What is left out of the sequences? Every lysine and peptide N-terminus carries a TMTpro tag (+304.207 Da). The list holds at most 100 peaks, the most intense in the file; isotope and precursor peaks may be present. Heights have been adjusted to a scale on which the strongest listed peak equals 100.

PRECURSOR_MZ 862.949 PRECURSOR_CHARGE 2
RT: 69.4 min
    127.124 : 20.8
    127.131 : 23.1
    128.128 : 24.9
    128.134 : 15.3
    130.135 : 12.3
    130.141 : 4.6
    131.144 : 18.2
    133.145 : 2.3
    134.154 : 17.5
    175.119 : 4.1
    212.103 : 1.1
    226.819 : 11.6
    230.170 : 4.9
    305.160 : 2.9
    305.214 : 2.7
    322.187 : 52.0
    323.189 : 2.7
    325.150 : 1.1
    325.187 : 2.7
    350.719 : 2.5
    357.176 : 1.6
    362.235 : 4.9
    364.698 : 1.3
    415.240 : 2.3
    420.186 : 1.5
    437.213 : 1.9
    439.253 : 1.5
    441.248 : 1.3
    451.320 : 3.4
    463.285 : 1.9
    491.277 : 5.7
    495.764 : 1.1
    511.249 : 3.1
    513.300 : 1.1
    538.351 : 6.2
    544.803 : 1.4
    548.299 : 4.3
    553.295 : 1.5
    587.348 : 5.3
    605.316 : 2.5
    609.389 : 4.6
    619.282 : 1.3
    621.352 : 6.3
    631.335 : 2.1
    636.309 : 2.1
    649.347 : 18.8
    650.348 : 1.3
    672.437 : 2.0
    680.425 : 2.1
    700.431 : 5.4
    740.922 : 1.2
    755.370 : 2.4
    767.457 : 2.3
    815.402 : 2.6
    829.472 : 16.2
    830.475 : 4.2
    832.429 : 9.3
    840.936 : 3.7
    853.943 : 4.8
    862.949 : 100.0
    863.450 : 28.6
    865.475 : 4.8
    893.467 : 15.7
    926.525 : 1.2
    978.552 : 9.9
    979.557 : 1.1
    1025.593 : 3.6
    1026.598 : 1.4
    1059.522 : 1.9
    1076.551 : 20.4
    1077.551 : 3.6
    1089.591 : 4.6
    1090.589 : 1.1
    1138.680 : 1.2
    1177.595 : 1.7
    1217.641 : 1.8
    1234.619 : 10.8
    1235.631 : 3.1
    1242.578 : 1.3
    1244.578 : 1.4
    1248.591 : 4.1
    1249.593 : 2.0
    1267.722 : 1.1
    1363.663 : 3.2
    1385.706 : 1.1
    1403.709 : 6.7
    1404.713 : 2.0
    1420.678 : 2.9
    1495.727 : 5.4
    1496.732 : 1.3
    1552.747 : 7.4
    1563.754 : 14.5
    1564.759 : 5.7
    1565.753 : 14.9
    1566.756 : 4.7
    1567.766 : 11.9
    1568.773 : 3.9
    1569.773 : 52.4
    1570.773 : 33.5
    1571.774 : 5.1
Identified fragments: tag reporter = 127.124 | tag reporter = 127.131 | tag reporter = 128.128 | tag reporter = 128.134 | tag reporter = 130.135 | tag reporter = 130.141 | tag reporter = 131.144 | tag reporter = 133.145 | tag reporter = 134.154 | y1 = 175.119 | y2-NH3 = 305.160 | cleaved tag = 305.214 | y2 = 322.187 | y2 isotope = 323.189 | int(PVQ) = 325.187 | b1 = 362.235 | y3-NH3 = 420.186 | y3 = 437.213 | int(PFPV) = 441.248 | a2 = 463.285 | b2 = 491.277 | int(PVQAD) = 511.249 | b3 = 548.299 | y5-NH3 = 619.282 | a4 = 621.352 | b4-H2O = 631.335 | y5 = 636.309 | b4 = 649.347 | b4 isotope = 650.348 | y7-NH3 = 815.402 | y7 = 832.429 | precursor-H2O++ = 853.943 | precursor++ = 862.949 | precursor++ isotope = 863.450 | a6 = 865.475 | b6 = 893.467 | y9-NH3 = 1059.522 | y9 = 1076.551 | y9 isotope = 1077.551 | b8 = 1089.591 | b8 isotope = 1090.589 | y10 = 1177.595 | b9 = 1217.641 | y11 = 1234.619 | y11 isotope = 1235.631 | y12 = 1363.663 | b11-H2O = 1385.706 | b11 = 1403.709 | b11 isotope = 1404.713
Ranked matches:
1. GEGTPFPVQADFR (99%)
Modified residues: only the fixed ones
Calculated mass: 1723.8854 Da
Explained intensity: 63%
Backbone bonds with an ion: 10 of 12
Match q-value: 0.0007
Observed mass: 1723.883 Da
Order not fixed by the main ion series: P5-F6, P7-V8
Likely interfering peptide: GPQIEPVLENVQPNSAASK/3 at m/z 862.82, with y1 = 451.320 | y2 = 538.351 | b3 = 587.348 | y3 = 609.389 | y4 = 680.425 | b4 = 700.431 | y5 = 767.457 | b5 = 829.472 | b6 = 926.525 | y7 = 978.552 | b7 = 1025.593 | b8 = 1138.680 | b9 = 1267.722

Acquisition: Proteolysis was carried out with trypsin. These spectra were measured on Orbitrap Fusion Lumos.